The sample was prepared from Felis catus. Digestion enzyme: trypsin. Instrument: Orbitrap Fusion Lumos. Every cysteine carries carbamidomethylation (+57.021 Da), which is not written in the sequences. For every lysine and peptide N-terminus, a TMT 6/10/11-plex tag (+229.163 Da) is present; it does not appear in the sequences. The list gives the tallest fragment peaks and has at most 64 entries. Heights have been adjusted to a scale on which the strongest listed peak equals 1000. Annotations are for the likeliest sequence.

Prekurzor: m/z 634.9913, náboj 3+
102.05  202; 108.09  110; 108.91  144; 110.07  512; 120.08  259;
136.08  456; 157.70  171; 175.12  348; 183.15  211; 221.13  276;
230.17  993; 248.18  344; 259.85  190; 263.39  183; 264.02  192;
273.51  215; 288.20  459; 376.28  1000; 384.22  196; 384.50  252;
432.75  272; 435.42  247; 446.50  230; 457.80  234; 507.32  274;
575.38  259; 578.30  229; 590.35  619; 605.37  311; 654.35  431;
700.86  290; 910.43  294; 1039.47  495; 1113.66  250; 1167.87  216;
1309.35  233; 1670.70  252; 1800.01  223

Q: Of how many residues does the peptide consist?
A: 12 residues.

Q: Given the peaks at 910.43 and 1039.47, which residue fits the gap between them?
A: The gap is 129.04, which matches glutamate (E), residue mass 129.04.

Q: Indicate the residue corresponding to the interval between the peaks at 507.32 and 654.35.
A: The interval measures 147.03 and matches methionine (M) with oxidation, residue mass 147.04.

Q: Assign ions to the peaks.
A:
| m/z | ion |
|---|---|
| 102.05 | immonium E |
| 136.08 | immonium Y |
| 230.17 | intact tag |
| 376.28 | y1 |
| 384.22 | y4++ |
| 432.75 | y5++ |
| 507.32 | y2 |
| 590.35 | y3-CH4SO |
| 654.35 | y3 |
| 910.43 | b6 |
| 1039.47 | b7 |

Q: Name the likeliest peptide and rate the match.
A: YEATSEEPIM[+15.9949]MK (prob. 98%)

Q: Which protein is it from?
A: N-acetyltaurine hydrolase (PTER, A0ABI7YS32), residues 59 to 70.

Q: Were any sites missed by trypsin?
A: Zero missed sites.

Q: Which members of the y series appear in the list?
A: y1, y2, y3, y4 and y5.

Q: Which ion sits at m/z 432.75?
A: The annotation at m/z 432.75 is y5++, which stands for the last 5 residues (PIMMK), charge 2+.